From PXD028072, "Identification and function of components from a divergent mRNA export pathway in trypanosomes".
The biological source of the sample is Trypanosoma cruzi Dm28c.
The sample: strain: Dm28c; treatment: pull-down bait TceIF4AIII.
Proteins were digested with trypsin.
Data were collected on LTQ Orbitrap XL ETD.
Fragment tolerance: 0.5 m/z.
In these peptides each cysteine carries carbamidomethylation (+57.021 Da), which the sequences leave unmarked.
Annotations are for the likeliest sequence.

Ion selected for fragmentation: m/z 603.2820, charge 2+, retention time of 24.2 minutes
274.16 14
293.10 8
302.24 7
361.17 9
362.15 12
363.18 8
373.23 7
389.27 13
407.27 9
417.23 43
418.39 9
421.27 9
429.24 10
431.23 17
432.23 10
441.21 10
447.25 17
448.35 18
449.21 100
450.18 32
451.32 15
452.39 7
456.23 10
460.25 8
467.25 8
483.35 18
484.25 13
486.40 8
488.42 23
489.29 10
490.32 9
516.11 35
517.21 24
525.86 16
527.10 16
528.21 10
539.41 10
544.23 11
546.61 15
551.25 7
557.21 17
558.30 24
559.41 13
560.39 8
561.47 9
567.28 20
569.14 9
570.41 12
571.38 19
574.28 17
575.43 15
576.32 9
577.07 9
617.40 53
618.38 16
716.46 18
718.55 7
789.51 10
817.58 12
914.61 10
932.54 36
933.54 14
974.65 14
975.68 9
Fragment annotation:
m/z 417.23: y4
m/z 488.42: y5
m/z 617.40: y6
m/z 716.46: y7
m/z 817.58: y8
m/z 932.54: y9
m/z 274.16: b2
m/z 389.27: b3
m/z 490.32: b4
m/z 718.55: b6
m/z 789.51: b7
m/z 571.38: b5-H2O
m/z 361.17: a3
m/z 418.39: y4 M+1
m/z 618.38: y6 M+1
m/z 933.54: y9 M+1
Proposed peptide: LCDTVEAGQGR - very high
PTMs: only the fixed ones; Chemical formula: C47H80N16O19S; Calculated mass: 1204.5506 Da; Precursor error: -1.0 ppm; Intensity explained: 30%; Backbone bonds with an ion: 6 of 10; Protein: Uncharacterized protein (TCDM_05355, V5BJ36); Position in protein: 443-453; Species: Trypanosoma cruzi; Order taken from the database: L1-C2, G8-R11